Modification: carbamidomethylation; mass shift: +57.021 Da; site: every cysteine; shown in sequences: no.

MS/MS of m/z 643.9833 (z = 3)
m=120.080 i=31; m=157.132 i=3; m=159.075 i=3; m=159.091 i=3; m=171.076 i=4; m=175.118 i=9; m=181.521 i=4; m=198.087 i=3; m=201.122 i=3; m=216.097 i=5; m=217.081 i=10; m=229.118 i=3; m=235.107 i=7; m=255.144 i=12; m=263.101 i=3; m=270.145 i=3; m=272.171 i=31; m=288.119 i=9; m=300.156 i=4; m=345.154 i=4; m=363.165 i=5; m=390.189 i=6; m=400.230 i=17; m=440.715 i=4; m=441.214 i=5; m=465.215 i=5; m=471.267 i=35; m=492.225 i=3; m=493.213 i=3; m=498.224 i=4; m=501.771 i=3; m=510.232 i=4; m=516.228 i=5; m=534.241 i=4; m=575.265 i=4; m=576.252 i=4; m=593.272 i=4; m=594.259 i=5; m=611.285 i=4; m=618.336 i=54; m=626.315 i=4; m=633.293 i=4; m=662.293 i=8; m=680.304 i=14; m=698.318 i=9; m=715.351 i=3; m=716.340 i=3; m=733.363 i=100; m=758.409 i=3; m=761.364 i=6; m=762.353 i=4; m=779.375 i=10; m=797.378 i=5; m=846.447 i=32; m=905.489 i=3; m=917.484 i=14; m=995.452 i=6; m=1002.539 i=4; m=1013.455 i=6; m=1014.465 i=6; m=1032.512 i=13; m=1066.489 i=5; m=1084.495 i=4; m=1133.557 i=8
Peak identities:
  120.08 immonium F
  175.12 y1+
  198.09 b2-H2O+
  201.12 int. VT
  216.10 b2+
  217.08 int. TD
  229.12 int. LD
  235.11 int. SF
  255.14 y2-NH3+
  263.10 int. DF
  272.17 y2+
  288.12 int. TDA
  300.16 int. DAL
  345.15 b3-H2O+
  363.17 b3+
  400.23 y3+
  471.27 y4+
  492.23 b4-H2O+
  493.21 b4-NH3+
  510.23 b4+
  593.27 b5-H2O+
  594.26 b5-NH3+
  611.29 b5+
  618.34 y5+
  680.30 b6-H2O+
  698.32 b6+
  715.35 y6-H2O+
  716.34 y6-NH3+
  733.36 y6+
  779.38 b7-H2O+
  797.38 b7+
  846.45 y7+
  917.48 y8+
  995.45 b9-H2O+
  1013.46 b9+
  1014.47 b9+ isotope
  1032.51 y9+
  1066.49 b10-H2O+
  1084.50 b10+
  1133.56 y10+
ID: QSFFTSVTDALDFAQPR
Reliability: 99%
Chemical formula: C87H128N22O28
Theoretical neutral mass: 1928.9268 Da
Share of listed intensity explained: 84%
Bonds covered: 15 of 16
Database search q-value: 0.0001
Protein match: GATA-type transcription activator N-terminal domain-containing protein (KIW84_052150, A0A9D4WP18)
Location: 52-68
Stretches of unproven order: Q1-S2

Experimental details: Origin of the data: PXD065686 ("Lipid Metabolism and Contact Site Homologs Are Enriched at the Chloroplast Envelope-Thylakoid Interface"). Species of origin: Lathyrus oleraceus. Sample details: material: chloroplast membrane fraction; extract: sucrose gradient membrane fraction, in-gel tryptic digest. The peptides come from proteins digested with trypsin. Instrument of acquisition: Orbitrap Eclipse.